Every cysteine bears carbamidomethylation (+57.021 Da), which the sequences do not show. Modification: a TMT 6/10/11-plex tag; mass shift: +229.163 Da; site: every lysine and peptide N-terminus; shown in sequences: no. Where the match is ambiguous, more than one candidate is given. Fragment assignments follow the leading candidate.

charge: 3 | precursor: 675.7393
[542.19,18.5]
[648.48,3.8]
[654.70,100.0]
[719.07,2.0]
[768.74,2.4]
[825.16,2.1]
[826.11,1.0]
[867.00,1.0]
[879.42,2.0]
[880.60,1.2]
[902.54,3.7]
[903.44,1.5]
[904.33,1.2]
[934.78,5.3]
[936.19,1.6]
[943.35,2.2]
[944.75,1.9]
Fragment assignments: none
Possible peptides: not identified

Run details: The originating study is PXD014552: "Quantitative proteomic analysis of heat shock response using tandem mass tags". The sample was prepared from Saccharomyces cerevisiae. Conditions of this sample: run type: fraction series; method: TMT 2-plex, multinotch SPS-MS3, Orbitrap Fusion; fraction: fraction 6. Low-resolution MS/MS; allow 0.5 m/z on fragment masses.